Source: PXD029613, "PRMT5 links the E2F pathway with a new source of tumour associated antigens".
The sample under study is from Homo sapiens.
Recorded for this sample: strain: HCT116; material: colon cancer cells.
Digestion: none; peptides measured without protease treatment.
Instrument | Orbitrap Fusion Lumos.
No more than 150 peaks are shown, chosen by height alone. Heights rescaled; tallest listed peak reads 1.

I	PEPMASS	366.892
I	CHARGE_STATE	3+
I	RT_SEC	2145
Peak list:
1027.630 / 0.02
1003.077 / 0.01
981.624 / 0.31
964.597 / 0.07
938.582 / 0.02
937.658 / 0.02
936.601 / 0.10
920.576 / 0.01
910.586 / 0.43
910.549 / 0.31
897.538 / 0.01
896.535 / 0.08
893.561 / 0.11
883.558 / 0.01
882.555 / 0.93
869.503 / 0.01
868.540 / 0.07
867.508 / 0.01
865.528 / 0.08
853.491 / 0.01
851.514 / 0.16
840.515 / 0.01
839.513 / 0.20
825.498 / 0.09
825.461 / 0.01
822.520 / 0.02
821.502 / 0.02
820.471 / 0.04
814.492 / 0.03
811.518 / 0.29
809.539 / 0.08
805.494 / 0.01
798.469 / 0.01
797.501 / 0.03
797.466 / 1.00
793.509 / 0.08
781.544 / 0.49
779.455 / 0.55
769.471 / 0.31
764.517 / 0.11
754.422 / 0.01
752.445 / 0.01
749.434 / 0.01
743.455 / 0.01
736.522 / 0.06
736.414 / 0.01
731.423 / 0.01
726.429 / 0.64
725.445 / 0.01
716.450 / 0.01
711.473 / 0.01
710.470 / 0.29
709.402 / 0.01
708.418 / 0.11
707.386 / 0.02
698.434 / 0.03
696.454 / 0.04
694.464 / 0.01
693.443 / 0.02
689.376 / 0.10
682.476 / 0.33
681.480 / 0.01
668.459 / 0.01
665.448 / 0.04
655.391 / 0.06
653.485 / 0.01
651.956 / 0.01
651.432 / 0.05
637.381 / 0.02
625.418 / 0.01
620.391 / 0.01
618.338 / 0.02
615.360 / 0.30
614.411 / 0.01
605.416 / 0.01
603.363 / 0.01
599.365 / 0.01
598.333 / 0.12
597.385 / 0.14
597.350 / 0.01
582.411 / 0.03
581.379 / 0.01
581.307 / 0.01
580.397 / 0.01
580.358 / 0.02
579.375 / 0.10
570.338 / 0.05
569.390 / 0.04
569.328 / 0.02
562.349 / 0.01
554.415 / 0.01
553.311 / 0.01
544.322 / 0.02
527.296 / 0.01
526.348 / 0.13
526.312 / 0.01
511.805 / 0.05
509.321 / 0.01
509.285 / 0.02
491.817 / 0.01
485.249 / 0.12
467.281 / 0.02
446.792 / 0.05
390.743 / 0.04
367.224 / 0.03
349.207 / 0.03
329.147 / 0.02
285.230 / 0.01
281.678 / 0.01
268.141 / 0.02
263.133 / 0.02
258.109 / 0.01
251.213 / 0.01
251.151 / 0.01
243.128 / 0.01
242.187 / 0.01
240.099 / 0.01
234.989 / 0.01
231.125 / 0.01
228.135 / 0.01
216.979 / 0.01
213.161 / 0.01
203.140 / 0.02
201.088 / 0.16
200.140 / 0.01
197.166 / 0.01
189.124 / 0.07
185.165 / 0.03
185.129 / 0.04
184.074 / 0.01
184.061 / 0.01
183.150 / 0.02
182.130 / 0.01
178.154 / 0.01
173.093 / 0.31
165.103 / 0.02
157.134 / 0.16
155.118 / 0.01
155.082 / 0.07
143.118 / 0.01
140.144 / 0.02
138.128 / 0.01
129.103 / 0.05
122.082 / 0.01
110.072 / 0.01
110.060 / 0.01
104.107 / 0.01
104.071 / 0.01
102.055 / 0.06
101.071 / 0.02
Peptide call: AEQRLKAIVA (near certain, 99%)
Modifications: none; From protein: Conserved oligomeric Golgi complex subunit 4 (COG4, Q9H9E3); Location: 191-200
Peak identities: 797.466: b7 | 882.555: a8 | 726.429: b6 | 779.455: b7-H2O | 173.093: a2 | 910.549: b8 | 769.471: a7 | 201.088: b2 | 526.348: internal QRLK | 598.333: b5 | 485.249: b4 | 708.418: b6-H2O | 189.124: y2 | 102.055: imm E | 570.338: a5 | 698.434: a6 | 329.147: b3 | 1027.630: y9 | 101.071: imm Q | 709.402: b6-NH3 | 581.307: b5-NH3 | 527.296: internal EQRL | 798.469: b7 13C | 243.128: b4^2+ | 883.558: a8 13C